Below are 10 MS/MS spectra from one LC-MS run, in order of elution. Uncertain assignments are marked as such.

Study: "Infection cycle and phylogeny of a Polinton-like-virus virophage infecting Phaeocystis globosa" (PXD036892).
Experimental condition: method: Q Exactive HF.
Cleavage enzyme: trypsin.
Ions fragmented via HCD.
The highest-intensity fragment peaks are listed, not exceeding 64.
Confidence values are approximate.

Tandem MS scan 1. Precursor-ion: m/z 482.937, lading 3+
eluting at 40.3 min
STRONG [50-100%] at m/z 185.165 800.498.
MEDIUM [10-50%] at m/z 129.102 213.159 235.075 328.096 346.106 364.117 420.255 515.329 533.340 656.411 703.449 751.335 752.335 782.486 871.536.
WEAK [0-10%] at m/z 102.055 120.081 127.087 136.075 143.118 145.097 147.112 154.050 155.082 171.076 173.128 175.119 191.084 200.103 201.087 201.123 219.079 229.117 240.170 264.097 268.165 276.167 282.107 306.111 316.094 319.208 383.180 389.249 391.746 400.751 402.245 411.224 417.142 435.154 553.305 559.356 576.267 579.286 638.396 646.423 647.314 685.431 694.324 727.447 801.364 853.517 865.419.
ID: no confident match

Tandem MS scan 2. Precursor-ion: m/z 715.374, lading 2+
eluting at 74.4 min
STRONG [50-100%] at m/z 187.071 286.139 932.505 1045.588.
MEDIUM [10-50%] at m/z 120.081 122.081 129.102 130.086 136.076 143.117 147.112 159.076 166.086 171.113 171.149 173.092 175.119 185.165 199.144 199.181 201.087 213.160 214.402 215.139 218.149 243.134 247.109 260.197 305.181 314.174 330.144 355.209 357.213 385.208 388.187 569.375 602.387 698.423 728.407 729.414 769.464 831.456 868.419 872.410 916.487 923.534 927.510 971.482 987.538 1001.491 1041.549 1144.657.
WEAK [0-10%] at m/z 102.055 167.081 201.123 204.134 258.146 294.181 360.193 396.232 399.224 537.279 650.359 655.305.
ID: VIVM[Oxidation]VYM[Dioxidation]AAVTGK (confidence 70%)
Assigned peaks: 129.102 (y1-H2O) | 130.086 (y1-NH3) | 136.076 (immonium Y) | 147.112 (y1) | 185.165 (a2) | 204.134 (y2) | 213.160 (b2) | 305.181 (y3) | 872.410 (y8) | 971.482 (y9)

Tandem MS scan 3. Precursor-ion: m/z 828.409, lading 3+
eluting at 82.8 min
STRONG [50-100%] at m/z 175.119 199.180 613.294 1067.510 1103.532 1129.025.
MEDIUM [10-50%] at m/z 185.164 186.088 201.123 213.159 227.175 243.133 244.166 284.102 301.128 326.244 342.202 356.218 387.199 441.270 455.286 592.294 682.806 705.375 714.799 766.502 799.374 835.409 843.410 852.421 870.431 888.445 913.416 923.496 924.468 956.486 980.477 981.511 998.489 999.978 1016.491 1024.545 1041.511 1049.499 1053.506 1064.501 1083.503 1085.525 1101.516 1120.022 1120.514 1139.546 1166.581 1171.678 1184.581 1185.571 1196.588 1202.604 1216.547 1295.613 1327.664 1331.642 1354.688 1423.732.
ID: unassigned

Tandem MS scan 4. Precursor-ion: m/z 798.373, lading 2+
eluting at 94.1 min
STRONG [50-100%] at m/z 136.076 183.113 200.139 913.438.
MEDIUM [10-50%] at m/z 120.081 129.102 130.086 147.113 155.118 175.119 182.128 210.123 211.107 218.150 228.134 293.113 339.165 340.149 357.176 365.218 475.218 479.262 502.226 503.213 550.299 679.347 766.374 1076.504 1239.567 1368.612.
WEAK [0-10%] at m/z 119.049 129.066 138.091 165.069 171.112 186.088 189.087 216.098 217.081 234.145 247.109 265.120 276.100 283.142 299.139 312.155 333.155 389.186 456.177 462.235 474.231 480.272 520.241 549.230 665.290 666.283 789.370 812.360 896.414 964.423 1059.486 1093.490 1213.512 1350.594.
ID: QVEYYFSE[Methyl]GNFAK (confidence 30%)
Assigned peaks: 120.081 (immonium F) | 129.102 (y1-H2O) | 130.086 (y1-NH3) | 136.076 (immonium Y) | 147.113 (y1) | 200.139 (a2) | 210.123 (b2-H2O) | 211.107 (b2-NH3) | 218.150 (y2) | 228.134 (b2) | 265.120 (int EY-CO) | 293.113 (int EY) | 333.155 (int NFA) | 339.165 (b3-H2O) | 340.149 (b3-NH3) | 357.176 (b3) | 365.218 (y3) | 456.177 (int EYY) | 462.235 (y4-NH3) | 479.262 (y4) | 502.226 (b4-H2O) | 503.213 (b4-NH3) | 520.241 (b4) | 665.290 (b5-H2O) | 666.283 (b5-NH3) | 679.347 (y6) | 766.374 (y7) | 789.370 (prec-H2O++) | 812.360 (b6-H2O) | 896.414 (y8-NH3) | 913.438 (y8) | 1059.486 (y9-NH3) | 1076.504 (y9) | 1213.512 (b10-H2O) | 1239.567 (y10) | 1350.594 (y11-H2O) | 1368.612 (y11)

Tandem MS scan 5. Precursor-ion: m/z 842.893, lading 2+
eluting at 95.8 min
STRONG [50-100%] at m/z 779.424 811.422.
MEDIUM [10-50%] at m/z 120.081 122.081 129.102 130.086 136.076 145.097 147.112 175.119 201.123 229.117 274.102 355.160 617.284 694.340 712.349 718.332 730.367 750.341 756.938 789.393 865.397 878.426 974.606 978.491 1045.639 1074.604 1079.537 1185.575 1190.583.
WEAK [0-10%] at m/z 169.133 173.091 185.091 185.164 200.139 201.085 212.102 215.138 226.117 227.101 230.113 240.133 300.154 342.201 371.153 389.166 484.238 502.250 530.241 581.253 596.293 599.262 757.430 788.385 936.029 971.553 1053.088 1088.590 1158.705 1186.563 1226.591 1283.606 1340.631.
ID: TN[Deamidated]GAGGFTLFTPSEER (confidence 98%)
Formula: C73H109N19O27; Matched intensity: 21%; Cleavages seen: 10 of 15
Assigned peaks: 120.081 (immonium F) | 175.119 (y1) | 274.102 (b3) | 617.284 (y5) | 718.332 (y6) | 865.397 (y7) | 978.491 (y8) | 1079.537 (y9) | 1226.591 (y10) | 1283.606 (y11) | 1340.631 (y12)

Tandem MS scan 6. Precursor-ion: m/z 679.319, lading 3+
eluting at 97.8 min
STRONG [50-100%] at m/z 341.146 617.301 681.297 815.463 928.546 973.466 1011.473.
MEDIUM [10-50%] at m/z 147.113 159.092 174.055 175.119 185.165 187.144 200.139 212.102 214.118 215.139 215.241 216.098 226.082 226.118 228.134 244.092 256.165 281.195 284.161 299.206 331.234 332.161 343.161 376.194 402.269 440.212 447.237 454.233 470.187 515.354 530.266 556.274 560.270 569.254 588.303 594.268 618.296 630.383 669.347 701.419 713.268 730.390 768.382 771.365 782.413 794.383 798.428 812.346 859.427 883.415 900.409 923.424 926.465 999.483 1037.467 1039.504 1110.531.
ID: IW[Dioxidation]LDPNEVNEISM[Oxidation]ANSR (confidence 90%)
Formula: C85H134N24O32S; Matched intensity: 39%; Cleavages seen: 11 of 16; Source protein: Ribosomal protein L19 (PANT1444_LOCUS13713, A0A7S0HT99)
Assigned peaks: 159.092 (immonium W) | 175.119 (y1) | 332.161 (b2) | 341.146 (int PNE) | 343.161 (int NEV) | 376.194 (y3) | 440.212 (int LDPN) | 530.266 (y5-CH4SO) | 560.270 (b4) | 594.268 (y5) | 617.301 (y6-CH4SO) | 681.297 (y6) | 771.365 (b6) | 794.383 (y7) | 859.427 (y8-CH4SO) | 900.409 (b7) | 923.424 (y8) | 973.466 (y9-CH4SO) | 999.483 (b8) | 1037.467 (y9)

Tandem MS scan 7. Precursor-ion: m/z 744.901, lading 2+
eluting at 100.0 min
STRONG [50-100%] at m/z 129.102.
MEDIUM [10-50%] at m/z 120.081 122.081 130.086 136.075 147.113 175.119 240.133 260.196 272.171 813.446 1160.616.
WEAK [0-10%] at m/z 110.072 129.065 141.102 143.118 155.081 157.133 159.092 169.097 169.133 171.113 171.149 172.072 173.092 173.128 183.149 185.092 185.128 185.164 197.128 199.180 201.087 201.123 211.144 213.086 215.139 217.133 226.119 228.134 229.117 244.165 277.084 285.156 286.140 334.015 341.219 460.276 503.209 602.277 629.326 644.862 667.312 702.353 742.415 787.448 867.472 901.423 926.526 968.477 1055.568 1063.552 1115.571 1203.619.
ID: no peptide assigned

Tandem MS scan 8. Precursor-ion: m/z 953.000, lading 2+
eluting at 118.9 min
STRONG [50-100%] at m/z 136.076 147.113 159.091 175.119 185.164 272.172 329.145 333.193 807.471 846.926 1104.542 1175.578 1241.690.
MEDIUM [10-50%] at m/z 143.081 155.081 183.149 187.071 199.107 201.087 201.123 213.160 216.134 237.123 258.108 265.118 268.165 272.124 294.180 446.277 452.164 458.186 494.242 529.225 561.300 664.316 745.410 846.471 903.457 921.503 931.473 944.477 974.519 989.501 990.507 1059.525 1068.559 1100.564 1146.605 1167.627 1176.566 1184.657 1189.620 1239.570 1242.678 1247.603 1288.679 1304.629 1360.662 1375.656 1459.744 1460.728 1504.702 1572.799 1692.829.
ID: DAAKTC[Propionamide]GPLQTALDLWK selected as M+3 (confidence 99%)
Formula: C84H136N22O26S; Matched intensity: 24%; Cleavages seen: 11 of 16
Assigned peaks: 147.113 (y1) | 159.091 (immonium W) | 187.071 (b2) | 258.108 (b3) | 268.165 (int GPL) | 333.193 (y2) | 446.277 (y3) | 561.300 (y4) | 745.410 (y6) | 846.471 (y7) | 974.519 (y8) | 1167.627 (y10-NH3) | 1184.657 (y10) | 1241.690 (y11)

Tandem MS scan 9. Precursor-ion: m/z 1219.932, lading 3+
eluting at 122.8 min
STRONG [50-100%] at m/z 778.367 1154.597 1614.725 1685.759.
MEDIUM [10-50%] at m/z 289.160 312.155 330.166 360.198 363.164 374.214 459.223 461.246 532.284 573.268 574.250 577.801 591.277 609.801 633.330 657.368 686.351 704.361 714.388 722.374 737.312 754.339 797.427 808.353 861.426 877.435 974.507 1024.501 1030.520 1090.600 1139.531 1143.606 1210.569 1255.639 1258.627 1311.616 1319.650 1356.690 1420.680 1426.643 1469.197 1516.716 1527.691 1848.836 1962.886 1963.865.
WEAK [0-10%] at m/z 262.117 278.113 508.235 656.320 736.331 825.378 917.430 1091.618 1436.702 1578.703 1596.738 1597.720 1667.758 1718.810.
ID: TLSSYGLPVADEKNFILDEETTPM[Dioxidation]IM[Oxidation]GPVSAQR (confidence 30%)
Assigned peaks: 374.214 (y3) | 461.246 (y4) | 591.277 (b6-H2O) | 657.368 (y6) | 704.361 (b7-H2O) | 714.388 (y7) | 722.374 (b7) | 797.427 (y8-CH4SO) | 861.426 (y8) | 974.507 (y9)

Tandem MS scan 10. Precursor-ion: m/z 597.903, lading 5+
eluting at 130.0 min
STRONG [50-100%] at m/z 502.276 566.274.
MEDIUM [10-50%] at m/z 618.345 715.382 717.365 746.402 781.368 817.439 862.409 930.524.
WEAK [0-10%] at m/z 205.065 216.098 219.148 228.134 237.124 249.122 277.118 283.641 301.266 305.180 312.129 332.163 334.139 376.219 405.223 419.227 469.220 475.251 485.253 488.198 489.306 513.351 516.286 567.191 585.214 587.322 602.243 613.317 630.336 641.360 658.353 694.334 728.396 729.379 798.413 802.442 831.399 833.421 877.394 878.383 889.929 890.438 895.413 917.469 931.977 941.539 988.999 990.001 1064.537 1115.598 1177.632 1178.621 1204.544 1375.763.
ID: VVFEGLKGGLDFLKDDENINSQPFM[Oxidation]R selected as M+1 (confidence 90%)
Formula: C133H206N34O42S; Matched intensity: 48%; Cleavages seen: 10 of 25
Assigned peaks: 228.134 (int GGL) | 283.641 (y4++) | 334.139 (int FEG) | 405.223 (y3-CH4SO) | 469.220 (y3) | 475.251 (b4) | 488.198 (int KDDE) | 502.276 (y4-CH4SO) | 566.274 (y4) | 630.336 (y5-CH4SO) | 694.334 (y5) | 717.365 (y6-CH4SO) | 781.368 (y6) | 877.394 (y7-H2O) | 878.383 (y7-NH3) | 895.413 (y7) | 931.977 (b17++) | 988.999 (b18++) | 1115.598 (b11) | 1375.763 (b13)